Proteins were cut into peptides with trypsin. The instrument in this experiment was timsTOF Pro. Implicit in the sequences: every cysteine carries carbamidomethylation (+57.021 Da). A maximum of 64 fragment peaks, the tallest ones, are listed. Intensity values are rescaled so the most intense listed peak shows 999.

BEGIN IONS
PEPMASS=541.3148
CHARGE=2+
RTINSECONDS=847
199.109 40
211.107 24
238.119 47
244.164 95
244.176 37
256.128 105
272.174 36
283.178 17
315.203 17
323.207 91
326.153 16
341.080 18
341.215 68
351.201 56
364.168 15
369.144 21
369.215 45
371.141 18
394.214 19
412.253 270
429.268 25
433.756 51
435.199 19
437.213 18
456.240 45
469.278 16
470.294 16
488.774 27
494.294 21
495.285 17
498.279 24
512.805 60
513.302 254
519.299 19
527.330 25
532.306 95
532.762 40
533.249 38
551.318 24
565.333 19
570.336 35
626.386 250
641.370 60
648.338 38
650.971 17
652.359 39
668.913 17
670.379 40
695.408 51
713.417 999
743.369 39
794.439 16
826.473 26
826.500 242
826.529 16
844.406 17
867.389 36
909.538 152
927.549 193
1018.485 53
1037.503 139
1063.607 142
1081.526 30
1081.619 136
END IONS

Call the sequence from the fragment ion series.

Converting the precursor at m/z 541.3148 (2+) to neutral mass gives 1080.615 Da.

y series, C-terminal residue first, counted from water plus a proton (19.018):
y2 244.164: +225.146 = a gap consistent with K + P
y3 315.203: +71.039 = A
y4 412.253: +97.050 = P
y5 513.302: +101.049 = T
y6 626.386: +113.084 = L/I
y7 713.417: +87.031 = S
y8 826.500: +113.083 = L/I
y9 927.549: +101.049 = T
Step from the last y ion to MH+: 154.07 = a gap consistent with G + P

From the N-terminus, the b series, with one proton (1.007) as its origin:
b ion 256.128: +255.121 = a stretch that the mass alone does not identify
b ion 369.215: +113.087 = L/I
b ion 456.240: +87.025 = S
b ion 670.379: +214.139 = a gap consistent with L/I + T

Sequence with mass gaps: [154.07 Da]TLSLTPA[225.146 Da]. L stands for leucine or isoleucine, which have the same mass.

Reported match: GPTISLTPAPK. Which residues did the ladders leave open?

GP accounts for the 154.07 gap (calc. 154.074).
PK accounts for the 225.146 gap (calc. 225.148).
The whole peptide comes to 1080.618 Da, against 1080.615 measured.

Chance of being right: 99%
What each peak is: b3-18 = 238.119, y2 = 244.164, b3 = 256.128, y3 = 315.203, a4 = 341.215, b4-18 = 351.201, b4 = 369.215, y4 = 412.253, b5 = 456.240, y5-18 = 495.285, y10^2+ = 512.805, y5 = 513.302, parent-18^2+ = 532.306, b6-18 = 551.318, y6 = 626.386, b7-18 = 652.359, b7 = 670.379, y7-18 = 695.408, y7 = 713.417, y8 = 826.500, y9-18 = 909.538, y9 = 927.549, parent = 1081.619